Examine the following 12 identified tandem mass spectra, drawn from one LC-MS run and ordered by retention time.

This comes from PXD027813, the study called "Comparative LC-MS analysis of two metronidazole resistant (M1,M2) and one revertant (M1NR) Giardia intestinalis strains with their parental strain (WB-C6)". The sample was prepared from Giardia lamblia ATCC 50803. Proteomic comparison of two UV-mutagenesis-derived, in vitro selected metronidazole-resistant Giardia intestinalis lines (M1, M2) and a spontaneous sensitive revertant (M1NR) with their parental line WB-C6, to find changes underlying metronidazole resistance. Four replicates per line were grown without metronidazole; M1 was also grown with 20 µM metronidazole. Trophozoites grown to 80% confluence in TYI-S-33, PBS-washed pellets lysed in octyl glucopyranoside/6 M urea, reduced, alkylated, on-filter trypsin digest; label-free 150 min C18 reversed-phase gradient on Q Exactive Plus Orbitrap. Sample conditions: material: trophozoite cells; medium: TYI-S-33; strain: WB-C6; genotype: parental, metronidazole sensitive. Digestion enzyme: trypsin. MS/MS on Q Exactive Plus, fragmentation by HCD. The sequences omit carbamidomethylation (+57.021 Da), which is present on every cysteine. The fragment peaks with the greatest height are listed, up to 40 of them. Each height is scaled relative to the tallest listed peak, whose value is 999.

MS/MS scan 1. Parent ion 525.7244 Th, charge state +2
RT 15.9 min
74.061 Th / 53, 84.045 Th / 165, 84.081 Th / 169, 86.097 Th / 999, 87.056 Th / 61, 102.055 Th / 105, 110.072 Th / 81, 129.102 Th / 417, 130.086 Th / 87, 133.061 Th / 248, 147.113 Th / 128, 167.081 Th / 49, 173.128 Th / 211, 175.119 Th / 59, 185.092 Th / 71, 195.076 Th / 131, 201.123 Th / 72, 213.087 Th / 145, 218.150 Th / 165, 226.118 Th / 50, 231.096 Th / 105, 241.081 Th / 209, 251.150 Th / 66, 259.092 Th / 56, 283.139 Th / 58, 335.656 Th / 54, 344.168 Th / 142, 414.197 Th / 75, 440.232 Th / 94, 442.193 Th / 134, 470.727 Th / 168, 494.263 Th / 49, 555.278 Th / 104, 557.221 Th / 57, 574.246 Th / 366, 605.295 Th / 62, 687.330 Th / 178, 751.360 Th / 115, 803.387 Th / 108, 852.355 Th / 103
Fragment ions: y1 +K = 147.113 | y2 +A = 218.150 | b4 = 442.193 | b5 +D = 557.221 | y1-H2O = 129.102 | y1-NH3 = 130.086 | y2-NH3 = 201.123 | a1 = 74.061 | a4 = 414.197 | imm E-H2O = 84.045 | imm K-NH3 = 84.081 | imm N = 87.056 | imm E = 102.055
Candidates: {"TNEPDM(ox)EAK": "85%", "TENPDM(ox)EAK": "5%"}
Protein's organism: Giardia intestinalis
Residues whose order the peaks leave open: T1-P4, M6-E7

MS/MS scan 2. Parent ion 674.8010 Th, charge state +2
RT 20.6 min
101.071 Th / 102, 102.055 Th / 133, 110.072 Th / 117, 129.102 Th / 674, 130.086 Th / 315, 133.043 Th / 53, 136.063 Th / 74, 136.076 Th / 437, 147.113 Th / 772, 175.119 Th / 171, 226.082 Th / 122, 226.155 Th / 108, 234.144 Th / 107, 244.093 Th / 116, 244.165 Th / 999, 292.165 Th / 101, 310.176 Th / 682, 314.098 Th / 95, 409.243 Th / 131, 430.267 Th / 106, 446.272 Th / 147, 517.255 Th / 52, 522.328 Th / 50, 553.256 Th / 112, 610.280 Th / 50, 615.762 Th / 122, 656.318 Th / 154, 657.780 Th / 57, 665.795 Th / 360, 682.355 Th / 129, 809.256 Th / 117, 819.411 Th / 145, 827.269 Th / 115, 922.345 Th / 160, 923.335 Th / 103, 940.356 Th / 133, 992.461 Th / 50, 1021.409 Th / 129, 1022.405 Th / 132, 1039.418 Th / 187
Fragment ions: y1 +K = 147.113 | y2 +Y = 310.176 | y3 +V = 409.243 | y4 +I = 522.328 | y5 +C = 682.355 | y6 +H = 819.411 | y9²⁺ +NGD = 553.256 | y10²⁺ +N = 610.280 | b2 +EN = 244.093 | b7 = 827.269 | b8 +I = 940.356 | b9 +V = 1039.418 | y1-H2O = 129.102 | y1-NH3 = 130.086 | y2-H2O = 292.165 | b2-H2O = 226.082 | b7-H2O = 809.256 | b8-H2O = 922.345 | b8-NH3 = 923.335 | b9-H2O = 1021.409 | b9-NH3 = 1022.405 | a1 = 102.055 | prec-H2O²⁺ = 665.795 | imm H = 110.072 | imm C(cam) = 133.043 | imm Y = 136.076
Candidates: {"ENNGDHCIVYK": "99%"}
Protein's organism: Giardia intestinalis
Residues whose order the peaks leave open: N3-D5

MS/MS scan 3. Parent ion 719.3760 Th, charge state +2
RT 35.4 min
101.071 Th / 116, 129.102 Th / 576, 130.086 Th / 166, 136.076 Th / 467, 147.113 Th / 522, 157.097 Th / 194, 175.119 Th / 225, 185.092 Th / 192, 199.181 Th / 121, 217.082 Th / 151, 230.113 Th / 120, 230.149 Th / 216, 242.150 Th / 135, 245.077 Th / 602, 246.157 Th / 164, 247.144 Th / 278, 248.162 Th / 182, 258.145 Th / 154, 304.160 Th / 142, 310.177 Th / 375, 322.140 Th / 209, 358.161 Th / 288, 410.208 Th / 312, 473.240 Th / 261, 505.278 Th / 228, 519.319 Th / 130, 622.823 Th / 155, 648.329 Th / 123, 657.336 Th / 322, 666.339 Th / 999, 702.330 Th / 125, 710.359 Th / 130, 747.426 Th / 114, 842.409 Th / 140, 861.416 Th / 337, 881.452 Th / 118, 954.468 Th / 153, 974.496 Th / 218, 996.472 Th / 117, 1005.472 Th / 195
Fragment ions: y1 +R = 175.119 | y8 = 954.468 | y11²⁺ +VEI = 648.329 | b3 +AAV = 242.150 | prec-H2O²⁺ = 710.359
Candidates: {"AAVEITHANELNR": "90%"}
Protein's organism: Giardia intestinalis
Residues whose order the peaks leave open: E4-I5, T6-N12

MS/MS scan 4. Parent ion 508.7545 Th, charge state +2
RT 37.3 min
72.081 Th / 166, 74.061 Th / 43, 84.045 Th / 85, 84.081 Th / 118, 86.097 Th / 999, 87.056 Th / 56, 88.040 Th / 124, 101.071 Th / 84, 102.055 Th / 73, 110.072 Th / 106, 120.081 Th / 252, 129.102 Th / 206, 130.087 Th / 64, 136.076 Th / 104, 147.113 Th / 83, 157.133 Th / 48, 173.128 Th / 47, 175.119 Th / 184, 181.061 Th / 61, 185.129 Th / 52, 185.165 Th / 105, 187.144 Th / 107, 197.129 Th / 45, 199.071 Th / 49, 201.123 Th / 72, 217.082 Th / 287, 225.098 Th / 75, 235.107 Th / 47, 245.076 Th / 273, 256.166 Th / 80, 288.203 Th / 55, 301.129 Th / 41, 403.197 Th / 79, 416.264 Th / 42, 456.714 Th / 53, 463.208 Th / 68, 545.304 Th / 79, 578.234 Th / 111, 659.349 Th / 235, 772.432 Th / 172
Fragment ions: y1 +R = 175.119 | y2 +L = 288.203 | y3 +Q = 416.264 | y4 +E = 545.304 | y5 +N = 659.349 | y6 +L = 772.432 | b2 +DE = 245.076 | a1 = 88.040 | a2 = 217.082 | imm E-H2O = 84.045 | imm L/I = 86.097 | imm N = 87.056 | imm Q = 101.071 | imm E = 102.055
Candidates: {"DELNEQLR": "99%"}
Protein's organism: Giardia intestinalis
Residues whose order the peaks leave open: D1-E2

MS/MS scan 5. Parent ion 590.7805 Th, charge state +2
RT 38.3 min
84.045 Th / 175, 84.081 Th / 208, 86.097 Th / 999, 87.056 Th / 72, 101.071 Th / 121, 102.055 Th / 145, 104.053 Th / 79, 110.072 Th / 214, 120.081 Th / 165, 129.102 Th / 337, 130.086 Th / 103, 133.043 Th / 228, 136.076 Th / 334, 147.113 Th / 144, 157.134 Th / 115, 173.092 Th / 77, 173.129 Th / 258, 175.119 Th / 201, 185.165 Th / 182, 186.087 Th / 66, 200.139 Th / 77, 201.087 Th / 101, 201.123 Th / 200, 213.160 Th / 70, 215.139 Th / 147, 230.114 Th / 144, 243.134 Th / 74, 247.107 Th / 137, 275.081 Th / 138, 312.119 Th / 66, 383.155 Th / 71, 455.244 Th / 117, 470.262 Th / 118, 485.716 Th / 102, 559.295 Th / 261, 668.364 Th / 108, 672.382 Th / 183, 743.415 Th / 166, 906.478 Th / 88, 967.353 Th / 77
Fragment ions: y1 +R = 175.119 | y6 = 559.295 | y7 +I = 672.382 | y8 +A = 743.415 | y9 +Y = 906.478 | b3 +GGC = 275.081 | a2 = 87.056 | imm L/I = 86.097 | imm C(cam) = 133.043 | imm Y = 136.076
Candidates: {"GGCYAIGGNVGR": "90%"}
Protein's organism: Giardia intestinalis
Residues whose order the peaks leave open: G1-C3, G7-G11

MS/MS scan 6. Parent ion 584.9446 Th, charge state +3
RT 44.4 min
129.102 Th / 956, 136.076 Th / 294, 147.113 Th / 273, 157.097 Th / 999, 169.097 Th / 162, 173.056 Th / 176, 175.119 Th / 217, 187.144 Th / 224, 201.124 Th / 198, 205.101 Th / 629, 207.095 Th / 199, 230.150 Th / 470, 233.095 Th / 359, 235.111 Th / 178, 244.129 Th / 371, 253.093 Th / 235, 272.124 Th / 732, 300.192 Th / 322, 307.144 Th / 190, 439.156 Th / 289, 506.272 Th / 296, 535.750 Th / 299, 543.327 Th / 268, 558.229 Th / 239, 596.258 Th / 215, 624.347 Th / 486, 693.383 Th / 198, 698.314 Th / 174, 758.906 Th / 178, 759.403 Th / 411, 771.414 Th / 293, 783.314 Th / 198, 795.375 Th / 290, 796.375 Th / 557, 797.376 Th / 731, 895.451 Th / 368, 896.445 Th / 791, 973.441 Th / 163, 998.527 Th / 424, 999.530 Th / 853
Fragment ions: y1 +K = 147.113 | y6 = 783.314 | b6 = 624.347 | b7 +F = 771.414 | y1-H2O = 129.102 | imm Y = 136.076
Candidates: {"RPEAVAFAQDDENYK": "90%"}
Protein's organism: Giardia intestinalis
Residues whose order the peaks leave open: R1-A6, A8-Q9, D10-Y14

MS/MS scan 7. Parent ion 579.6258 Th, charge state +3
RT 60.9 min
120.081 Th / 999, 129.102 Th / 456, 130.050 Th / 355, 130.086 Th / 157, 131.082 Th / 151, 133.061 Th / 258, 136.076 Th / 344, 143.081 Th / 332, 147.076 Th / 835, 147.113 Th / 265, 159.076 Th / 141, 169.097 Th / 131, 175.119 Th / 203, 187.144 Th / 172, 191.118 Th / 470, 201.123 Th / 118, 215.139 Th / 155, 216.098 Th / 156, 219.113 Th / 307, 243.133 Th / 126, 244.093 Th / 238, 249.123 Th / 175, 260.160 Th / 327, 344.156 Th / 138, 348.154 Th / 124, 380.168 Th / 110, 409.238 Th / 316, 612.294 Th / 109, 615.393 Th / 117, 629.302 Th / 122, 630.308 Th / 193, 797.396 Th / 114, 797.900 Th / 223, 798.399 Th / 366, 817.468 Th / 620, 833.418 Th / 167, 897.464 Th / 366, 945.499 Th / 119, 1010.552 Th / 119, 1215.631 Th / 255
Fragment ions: y1 +K = 147.113 | y10 = 1215.631 | y14²⁺ = 797.900 | y15²⁺ +A = 833.418 | b2 +AA = 143.081 | y1-H2O = 129.102 | y1-NH3 = 130.086 | y14²⁺ M+1 = 798.399
Candidates: {"AAANGHPDCVELLLEK": "90%"}
Protein's organism: Giardia intestinalis
Residues whose order the peaks leave open: A3-H6, P7-E15

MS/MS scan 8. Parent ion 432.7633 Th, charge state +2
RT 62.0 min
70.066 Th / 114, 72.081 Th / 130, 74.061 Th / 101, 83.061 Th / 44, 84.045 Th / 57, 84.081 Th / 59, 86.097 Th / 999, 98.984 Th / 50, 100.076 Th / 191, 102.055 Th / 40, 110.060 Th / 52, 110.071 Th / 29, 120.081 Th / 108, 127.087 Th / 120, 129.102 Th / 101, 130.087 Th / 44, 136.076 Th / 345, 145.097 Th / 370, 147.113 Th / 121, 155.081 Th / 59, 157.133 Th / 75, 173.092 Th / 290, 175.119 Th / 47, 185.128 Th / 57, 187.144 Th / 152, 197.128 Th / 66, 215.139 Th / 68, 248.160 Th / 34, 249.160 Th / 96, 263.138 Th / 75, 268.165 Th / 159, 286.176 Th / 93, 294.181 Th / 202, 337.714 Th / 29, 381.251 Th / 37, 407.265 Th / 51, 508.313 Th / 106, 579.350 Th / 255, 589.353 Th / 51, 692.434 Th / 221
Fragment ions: y1 +K = 147.113 | y2 +F = 294.181 | y3 +I = 407.265 | y4 +T = 508.313 | y5 +A = 579.350 | y6 +L = 692.434 | b2 +AT = 173.092 | b3 +L = 286.176 | y1-H2O = 129.102 | y1-NH3 = 130.087 | y6-H2O²⁺ = 337.714 | b2-H2O = 155.081 | b3-H2O = 268.165 | a2 = 145.097 | int LA-CO = 157.133 | int LA = 185.128 | int TL-CO = 187.144 | int TL-H2O = 197.128 | int TL = 215.139 | imm T = 74.061 | imm K-NH3 = 84.081 | imm L/I = 86.097 | imm F = 120.081
Candidates: {"ATLATIFK": "99%"}
Protein's organism: Giardia intestinalis
Residues whose order the peaks leave open: A1-T2

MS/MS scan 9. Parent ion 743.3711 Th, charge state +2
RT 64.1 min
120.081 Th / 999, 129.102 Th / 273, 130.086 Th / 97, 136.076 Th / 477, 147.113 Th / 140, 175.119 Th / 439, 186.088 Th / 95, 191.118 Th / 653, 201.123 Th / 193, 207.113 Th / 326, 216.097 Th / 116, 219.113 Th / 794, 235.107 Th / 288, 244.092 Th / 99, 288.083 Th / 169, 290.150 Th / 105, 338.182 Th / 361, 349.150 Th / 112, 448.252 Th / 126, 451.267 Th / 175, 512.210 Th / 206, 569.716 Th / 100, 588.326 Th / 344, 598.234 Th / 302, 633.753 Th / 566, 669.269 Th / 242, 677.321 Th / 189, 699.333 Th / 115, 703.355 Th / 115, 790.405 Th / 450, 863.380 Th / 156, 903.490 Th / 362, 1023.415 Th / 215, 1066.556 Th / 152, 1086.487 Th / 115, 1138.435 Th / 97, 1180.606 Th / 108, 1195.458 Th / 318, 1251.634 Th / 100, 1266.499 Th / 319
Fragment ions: y1 +R = 175.119 | y4 +SVS = 448.252 | y6 +ND = 677.321 | y7 +L = 790.405 | y8 +I = 903.490 | y9 +Y = 1066.556 | y10 +N = 1180.606 | y11 +A = 1251.634 | b2 +AY = 235.107 | y12-NH3²⁺ = 699.333 | a2 = 207.113 | int YAN = 349.150 | imm Y = 136.076
Candidates: {"AYANYILNDSVSR": "99%"}
Protein's organism: Giardia intestinalis
Residues whose order the peaks leave open: A1-Y2, N8-D9, S10-S12

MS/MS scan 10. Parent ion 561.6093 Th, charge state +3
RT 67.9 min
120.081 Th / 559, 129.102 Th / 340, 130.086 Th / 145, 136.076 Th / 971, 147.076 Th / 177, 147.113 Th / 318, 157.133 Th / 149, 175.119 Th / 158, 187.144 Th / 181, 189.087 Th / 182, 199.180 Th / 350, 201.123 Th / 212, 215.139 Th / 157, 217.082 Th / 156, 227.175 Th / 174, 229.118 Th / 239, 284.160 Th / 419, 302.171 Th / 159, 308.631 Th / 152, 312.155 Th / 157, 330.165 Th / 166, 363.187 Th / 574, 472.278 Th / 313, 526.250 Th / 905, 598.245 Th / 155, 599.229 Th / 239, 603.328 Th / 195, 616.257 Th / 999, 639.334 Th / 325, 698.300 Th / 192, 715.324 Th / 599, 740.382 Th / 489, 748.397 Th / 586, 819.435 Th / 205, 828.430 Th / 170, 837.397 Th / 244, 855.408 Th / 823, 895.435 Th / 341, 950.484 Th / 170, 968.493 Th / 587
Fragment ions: y1 +K = 147.113 | y3 +SE = 363.187 | y4 +Y = 526.250 | y5 +L = 639.334 | y6 +T = 740.382 | y7 +D = 855.408 | y8 +L = 968.493 | b5 = 616.257 | b5²⁺ = 308.631 | b6 +V = 715.324 | y1-H2O = 129.102 | y1-NH3 = 130.086 | y7-H2O = 837.397 | y8-H2O = 950.484 | b5-H2O = 598.245 | b5-NH3 = 599.229 | b6-NH3 = 698.300 | int TL-CO = 187.144 | int DT-CO = 189.087 | int EV-CO = 201.123 | int TL = 215.139 | int DT = 217.082 | int EV = 229.118 | int LDT-H2O = 312.155 | int LDT = 330.165 | imm Y = 136.076
Candidates: {"DKENEVLDTLYSEK": "99%"}
Protein's organism: Giardia intestinalis
Residues whose order the peaks leave open: D1-E5, S12-E13

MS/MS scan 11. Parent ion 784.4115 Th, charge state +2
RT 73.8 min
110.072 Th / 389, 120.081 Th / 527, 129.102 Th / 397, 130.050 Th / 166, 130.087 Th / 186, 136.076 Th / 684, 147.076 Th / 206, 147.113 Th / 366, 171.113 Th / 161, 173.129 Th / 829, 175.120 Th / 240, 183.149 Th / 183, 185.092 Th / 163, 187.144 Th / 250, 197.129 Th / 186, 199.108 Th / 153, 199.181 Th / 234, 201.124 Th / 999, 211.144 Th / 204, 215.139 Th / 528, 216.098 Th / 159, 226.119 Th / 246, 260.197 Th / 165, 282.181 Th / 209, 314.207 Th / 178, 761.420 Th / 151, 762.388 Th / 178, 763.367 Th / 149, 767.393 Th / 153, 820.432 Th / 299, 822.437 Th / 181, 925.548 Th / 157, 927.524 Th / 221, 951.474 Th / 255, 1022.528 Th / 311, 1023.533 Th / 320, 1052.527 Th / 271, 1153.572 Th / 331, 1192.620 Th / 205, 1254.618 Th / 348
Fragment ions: y1 +K = 147.113 | y2 +I = 260.197 | y7 = 822.437 | y8 +E = 951.474 | y9 +T = 1052.527 | y10 +T = 1153.572 | y11 +T = 1254.618 | b2 +SI = 201.124 | b3 +L = 314.207 | y1-H2O = 129.102 | y1-NH3 = 130.087 | a2 = 173.129 | int LT-CO = 187.144 | int LT-H2O = 197.129 | int LT = 215.139 | int QS = 216.098 | imm F = 120.081
Candidates: {"SILTTTEQSEAFIK": "99%"}
Protein's organism: Giardia intestinalis
Residues whose order the peaks leave open: S1-I2, Q8-F12

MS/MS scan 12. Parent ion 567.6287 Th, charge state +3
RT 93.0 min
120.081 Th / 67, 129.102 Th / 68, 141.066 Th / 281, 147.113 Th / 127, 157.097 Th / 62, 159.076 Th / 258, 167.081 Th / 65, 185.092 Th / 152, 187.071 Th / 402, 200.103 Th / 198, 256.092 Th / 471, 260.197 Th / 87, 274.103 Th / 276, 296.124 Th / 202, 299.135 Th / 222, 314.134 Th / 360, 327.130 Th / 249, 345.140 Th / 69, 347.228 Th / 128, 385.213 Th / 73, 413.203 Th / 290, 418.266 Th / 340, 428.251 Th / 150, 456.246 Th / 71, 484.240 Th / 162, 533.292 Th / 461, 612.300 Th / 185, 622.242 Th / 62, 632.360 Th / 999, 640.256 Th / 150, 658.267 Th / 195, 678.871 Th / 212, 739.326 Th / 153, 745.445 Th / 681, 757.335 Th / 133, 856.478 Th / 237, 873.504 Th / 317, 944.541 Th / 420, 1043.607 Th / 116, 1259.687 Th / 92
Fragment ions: y1 +K = 147.113 | y2 +L = 260.197 | y3 +S = 347.228 | y4 +A = 418.266 | y5 +D = 533.292 | y6 +V = 632.360 | y7 +I = 745.445 | y8 +Q = 873.504 | y9 +A = 944.541 | y10 +V = 1043.607 | y12 +SE = 1259.687 | y13²⁺ +P = 678.871 | b2 +AD = 187.071 | b3 +S = 274.103 | b4 +A = 345.140 | b7 +PSE = 658.267 | b8 +V = 757.335 | y1-H2O = 129.102 | y8-NH3 = 856.478 | y8-H2O²⁺ = 428.251 | b3-H2O = 256.092 | b4-H2O = 327.130 | b7-H2O = 640.256 | b8-H2O = 739.326 | a2 = 159.076 | int PS-CO = 157.097 | int PS-H2O = 167.081 | int PS = 185.092 | int AQ = 200.103 | int PSE-H2O = 296.124 | int PSE = 314.134 | int PSEV = 413.203 | int QIVD = 456.246 | int PSEVA = 484.240 | int PSEVAQ = 612.300
Candidates: {"ADSAPSEVAQIVDASLK": "99%"}
Protein's organism: Giardia intestinalis
Residues whose order the peaks leave open: A1-D2, S6-E7